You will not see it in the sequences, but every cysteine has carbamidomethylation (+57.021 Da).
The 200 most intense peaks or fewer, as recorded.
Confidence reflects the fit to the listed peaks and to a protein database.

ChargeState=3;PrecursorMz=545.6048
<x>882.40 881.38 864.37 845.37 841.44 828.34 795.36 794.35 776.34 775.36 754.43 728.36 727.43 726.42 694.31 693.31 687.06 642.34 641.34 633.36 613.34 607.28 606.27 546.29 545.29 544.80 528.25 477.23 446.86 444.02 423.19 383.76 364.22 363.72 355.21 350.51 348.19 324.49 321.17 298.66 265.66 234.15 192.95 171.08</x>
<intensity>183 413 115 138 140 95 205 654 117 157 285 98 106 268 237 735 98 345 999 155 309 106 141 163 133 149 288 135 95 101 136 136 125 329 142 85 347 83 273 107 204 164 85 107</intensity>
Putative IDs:
- LNREQLSTSEENSK [99%]
Modifications: none; Chemical formula: C65H111N21O28; Bonds covered: 8 of 13; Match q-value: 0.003; Taxon: Bos taurus; Peptide ends: one end was not made by the enzyme
What each peak is: y2 +SK (234.15), y3 +N (348.19), y4 +E (477.23), y5 +E (606.27), y6 +S (693.31), y7 +T (794.35), y8 +S (881.38), b5 (641.34), b5(2+) (321.17), b6 +L (754.43), b7 +S (841.44), y7-H2O (776.34), y8-NH3 (864.37), a5 (613.34), a6 (726.42), NREQ internal (528.25), y5 M+1 (607.28), b5 M+1 (642.34), y6 M+1 (694.31), y7 M+1 (795.36)

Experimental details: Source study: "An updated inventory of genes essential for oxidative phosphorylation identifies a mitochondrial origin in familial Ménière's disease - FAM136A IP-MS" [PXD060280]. The sample originates from Homo sapiens. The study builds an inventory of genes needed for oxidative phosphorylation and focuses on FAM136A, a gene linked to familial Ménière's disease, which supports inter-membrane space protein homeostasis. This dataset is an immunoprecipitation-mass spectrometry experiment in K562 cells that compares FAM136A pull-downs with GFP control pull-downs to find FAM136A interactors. The protease used was trypsin. How were the spectra acquired? On Orbitrap Exploris 480, using HCD.